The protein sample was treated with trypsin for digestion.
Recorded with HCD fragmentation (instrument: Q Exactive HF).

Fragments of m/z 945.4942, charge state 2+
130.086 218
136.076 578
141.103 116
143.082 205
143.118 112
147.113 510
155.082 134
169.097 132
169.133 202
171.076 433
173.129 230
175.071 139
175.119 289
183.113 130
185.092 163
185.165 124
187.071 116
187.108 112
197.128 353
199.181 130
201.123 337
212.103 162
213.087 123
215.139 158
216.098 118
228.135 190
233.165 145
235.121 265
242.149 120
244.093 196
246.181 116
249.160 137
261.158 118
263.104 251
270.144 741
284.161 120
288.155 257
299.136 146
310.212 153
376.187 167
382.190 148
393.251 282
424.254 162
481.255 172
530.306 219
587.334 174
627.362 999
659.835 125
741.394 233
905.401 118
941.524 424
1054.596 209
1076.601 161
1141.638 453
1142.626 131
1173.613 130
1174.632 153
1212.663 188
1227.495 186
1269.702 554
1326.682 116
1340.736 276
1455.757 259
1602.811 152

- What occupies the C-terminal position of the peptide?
  K (lysine).

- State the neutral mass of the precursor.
  1888.974 Da, the result of (m/z minus 1.00728) times 2.

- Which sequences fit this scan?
  SSIFDAGASISLNPHFVK
Match confidence: secure, 99%

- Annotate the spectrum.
  627.362 = y5+; 270.144 = b3-H2O+; 1269.702 = y12+; 147.113 = y1+; 1141.638 = y10+; 941.524 = y8+; 201.123 = SI internal; 393.251 = y3+; 1340.736 = y13+; 235.121 = PH internal; 1455.757 = y14+; 288.155 = b3+; 263.104 = FD internal; 741.394 = y6+; 173.129 = SI-CO internal; 530.306 = y4+; 130.086 = y1-NH3+; 1054.596 = y9+; 244.093 = DAG internal; 228.135 = LN internal; 1212.663 = y11+; 481.255 = PHFV internal; 376.187 = IFD internal; 212.103 = NP internal; 1602.811 = y15+; 382.190 = PHF internal; 233.165 = IF-CO internal; 175.071 = b2+; 183.113 = SI-H2O internal; 216.098 = GAS internal; 261.158 = IF internal; 187.071 = DA internal; 246.181 = y2+

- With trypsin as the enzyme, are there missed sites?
  No, none.

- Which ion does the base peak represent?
  m/z 627.362 = y5+; the last 5 residues (PHFVK), charge 1+.